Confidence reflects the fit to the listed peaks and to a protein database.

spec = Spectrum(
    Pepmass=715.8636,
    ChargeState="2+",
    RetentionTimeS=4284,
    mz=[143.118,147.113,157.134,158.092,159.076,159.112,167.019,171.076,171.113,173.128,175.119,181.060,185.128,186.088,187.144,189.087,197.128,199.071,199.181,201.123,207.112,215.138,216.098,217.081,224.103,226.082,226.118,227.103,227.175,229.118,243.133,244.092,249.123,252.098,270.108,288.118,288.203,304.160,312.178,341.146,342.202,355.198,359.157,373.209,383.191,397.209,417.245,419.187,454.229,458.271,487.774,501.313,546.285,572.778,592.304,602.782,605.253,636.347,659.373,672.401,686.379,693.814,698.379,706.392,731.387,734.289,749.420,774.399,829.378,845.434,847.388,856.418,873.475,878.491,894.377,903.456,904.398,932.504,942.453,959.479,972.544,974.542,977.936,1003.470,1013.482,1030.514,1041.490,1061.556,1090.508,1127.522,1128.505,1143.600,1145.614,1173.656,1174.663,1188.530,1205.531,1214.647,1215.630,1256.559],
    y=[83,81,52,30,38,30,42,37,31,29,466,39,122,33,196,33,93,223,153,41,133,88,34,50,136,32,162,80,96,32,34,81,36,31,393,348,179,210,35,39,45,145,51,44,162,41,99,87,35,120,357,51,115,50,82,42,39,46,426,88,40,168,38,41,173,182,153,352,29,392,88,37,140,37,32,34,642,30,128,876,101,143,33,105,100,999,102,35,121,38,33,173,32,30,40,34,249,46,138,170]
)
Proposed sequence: ESALANADLEEIR
Probability correct: 0.90
Runners-up: -
PTMs: none; Chemical formula: C59H99N17O24; Precursor error: +5.4 ppm; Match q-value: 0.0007; Source protein: RNA-binding protein 34 (Rbm34, Q5M9F1); Protein positions: 120-132; Residues the ladder does not order: E1-S2
Assignments:
* 157.134 = AL-CO internal
* 158.092 = y1-NH3
* 159.076 = SA internal
* 175.119 = y1
* 185.128 = AL internal
* 186.088 = AN internal
* 189.087 = a2
* 199.071 = b2-H2O
* 201.123 = DL-CO internal
* 215.138 = LE-CO internal
* 217.081 = b2
* 229.118 = DL internal
* 243.133 = LE internal
* 270.108 = b3-H2O
* 288.118 = b3
* 288.203 = y2
* 383.191 = b4-H2O
* 417.245 = y3
* 454.229 = b5-H2O
* 546.285 = y4
* 659.373 = y5
* 774.399 = y6
* 845.434 = y7
* 942.453 = y8-NH3
* 959.479 = y8
* 1013.482 = y9-NH3
* 1030.514 = y9
* 1143.600 = y10
* 1214.647 = y11

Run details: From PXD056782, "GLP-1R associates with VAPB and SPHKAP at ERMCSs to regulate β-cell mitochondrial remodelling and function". The sample derives from Rattus norvegicus. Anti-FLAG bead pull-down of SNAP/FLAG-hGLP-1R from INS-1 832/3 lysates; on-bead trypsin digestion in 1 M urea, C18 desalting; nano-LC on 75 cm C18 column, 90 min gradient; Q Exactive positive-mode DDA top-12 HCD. Sample details: material: beta cell line (insulinoma cells); extract: anti-FLAG co-immunoprecipitate, on-bead tryptic digest. The protease here was trypsin. The instrument in this experiment was Q Exactive; ions were fragmented by HCD.